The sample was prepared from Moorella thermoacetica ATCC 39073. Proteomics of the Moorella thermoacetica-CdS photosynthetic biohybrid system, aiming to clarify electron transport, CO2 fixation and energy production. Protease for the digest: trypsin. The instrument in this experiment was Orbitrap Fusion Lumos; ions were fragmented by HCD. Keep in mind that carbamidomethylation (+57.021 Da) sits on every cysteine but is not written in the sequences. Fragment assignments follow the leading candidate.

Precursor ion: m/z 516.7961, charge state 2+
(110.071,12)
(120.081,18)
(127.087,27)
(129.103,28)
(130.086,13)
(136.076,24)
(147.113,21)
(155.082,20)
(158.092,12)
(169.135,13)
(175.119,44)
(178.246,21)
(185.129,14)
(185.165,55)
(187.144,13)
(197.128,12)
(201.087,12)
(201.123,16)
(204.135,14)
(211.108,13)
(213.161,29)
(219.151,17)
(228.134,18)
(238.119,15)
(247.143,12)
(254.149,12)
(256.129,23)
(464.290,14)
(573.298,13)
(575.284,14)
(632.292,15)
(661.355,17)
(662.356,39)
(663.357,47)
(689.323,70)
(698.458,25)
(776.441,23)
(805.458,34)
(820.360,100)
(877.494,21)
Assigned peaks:
120.081  F immonium
129.103  y1-H2O
130.086  y1-NH3
147.113  y1
204.135  y2
211.108  b2-NH3
228.134  b2
464.290  y4
805.458  y7
Suggested sequence: VQNNIFLGK (confidence 98%)
Theoretical neutral mass: 1031.5764 Da | Mass error: +1.2 ppm | Bond coverage: 4 of 8 | Neutral mass: 1031.578 Da